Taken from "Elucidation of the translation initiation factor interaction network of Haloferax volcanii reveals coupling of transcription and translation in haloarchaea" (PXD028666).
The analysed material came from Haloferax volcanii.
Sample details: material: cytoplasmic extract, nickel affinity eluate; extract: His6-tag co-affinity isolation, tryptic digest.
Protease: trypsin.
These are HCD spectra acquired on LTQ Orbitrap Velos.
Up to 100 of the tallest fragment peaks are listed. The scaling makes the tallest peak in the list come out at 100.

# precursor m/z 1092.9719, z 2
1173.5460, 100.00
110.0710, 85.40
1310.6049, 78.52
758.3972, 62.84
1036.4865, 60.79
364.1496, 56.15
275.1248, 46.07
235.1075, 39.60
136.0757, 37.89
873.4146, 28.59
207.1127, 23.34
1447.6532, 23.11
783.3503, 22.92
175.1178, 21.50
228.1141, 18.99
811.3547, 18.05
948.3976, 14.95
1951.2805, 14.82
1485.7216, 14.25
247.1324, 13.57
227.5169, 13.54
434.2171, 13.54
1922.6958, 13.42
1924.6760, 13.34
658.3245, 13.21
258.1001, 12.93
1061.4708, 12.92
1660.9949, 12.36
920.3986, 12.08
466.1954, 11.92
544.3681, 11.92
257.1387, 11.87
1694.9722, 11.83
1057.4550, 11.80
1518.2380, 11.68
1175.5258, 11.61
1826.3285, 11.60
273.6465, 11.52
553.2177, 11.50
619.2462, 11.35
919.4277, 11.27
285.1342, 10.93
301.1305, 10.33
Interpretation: YAEYFHHHYDM[+15.9949]QLAGMR
Estimated probability: 90%
Formula: C98H133N27O27S2
Calculated mass: 2183.9306 Da
Intensity explained: 61%
Cleavages seen: 5 of 16
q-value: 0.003
Precursor neutral mass: 2183.929 Da
Order taken from the database: Y1-A2, Y4-H7, H8-L13, A14-M16
Explained peaks: [(110.0710, "imm H"), (136.0757, "imm Y"), (175.1178, "y_1+"), (207.1127, "a_2+"), (235.1075, "b_2+"), (364.1496, "b_3+"), (434.2171, "y_4+"), (553.2177, "int. HHYD"), (758.3972, "y_7-CH4SO+"), (920.3986, "y_8-NH3+"), (948.3976, "b_7+"), (1036.4865, "y_9-CH4SO+"), (1173.5460, "y_10-CH4SO+"), (1310.6049, "y_11-CH4SO+"), (1447.6532, "y_12-CH4SO+")]